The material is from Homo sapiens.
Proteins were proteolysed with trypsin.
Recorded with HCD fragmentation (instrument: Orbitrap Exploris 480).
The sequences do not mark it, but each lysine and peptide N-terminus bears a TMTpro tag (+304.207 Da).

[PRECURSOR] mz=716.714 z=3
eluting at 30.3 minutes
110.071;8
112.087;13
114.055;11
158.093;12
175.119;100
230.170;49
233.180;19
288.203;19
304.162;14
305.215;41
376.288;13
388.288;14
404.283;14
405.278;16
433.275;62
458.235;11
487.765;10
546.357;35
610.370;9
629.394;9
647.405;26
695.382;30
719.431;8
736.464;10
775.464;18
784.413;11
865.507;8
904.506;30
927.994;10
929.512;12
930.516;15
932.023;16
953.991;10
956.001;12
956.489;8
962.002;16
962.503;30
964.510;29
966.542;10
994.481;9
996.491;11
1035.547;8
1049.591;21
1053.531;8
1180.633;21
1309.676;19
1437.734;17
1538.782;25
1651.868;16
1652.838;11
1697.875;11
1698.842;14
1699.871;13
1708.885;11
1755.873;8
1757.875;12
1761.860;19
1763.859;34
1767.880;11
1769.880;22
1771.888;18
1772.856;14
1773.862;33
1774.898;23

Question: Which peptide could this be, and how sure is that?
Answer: {"QLTQEMM[Oxidation]TEKER": 0.95}

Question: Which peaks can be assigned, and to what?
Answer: 175.119 [y1+] | 304.162 [y2+] | 736.464 [y3+] | 865.507 [y4+] | 433.275 [b1+] | 546.357 [b2+] | 647.405 [b3+] | 775.464 [b4+] | 904.506 [b5+] | 1035.547 [b6+] | 158.093 [y1-NH3+] | 719.431 [y3-NH3+] | 1049.591 [y6-CH4SO+] | 1180.633 [y7-CH4SO+] | 1309.676 [y8-CH4SO+] | 1437.734 [y9-CH4SO+] | 1538.782 [y10-CH4SO+] | 1651.868 [y11-CH4SO+] | 1698.842 [y11-NH3+] | 629.394 [b3-H2O+] | 405.278 [a1+] | 695.382 [precursor-CH4SO+++] | 112.087 [immonium R-NH3] | 305.215 [intact tag]

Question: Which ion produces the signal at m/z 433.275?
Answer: The annotation at m/z 433.275 is b1+, which stands for the first residue (Q), charge 1+.

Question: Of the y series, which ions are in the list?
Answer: y1, y2, y3 and y4.

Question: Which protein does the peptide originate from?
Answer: Kinectin (KTN1, Q86UP2), residues 357 to 368.

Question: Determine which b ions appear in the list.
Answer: b1, b2, b3, b4, b5 and b6.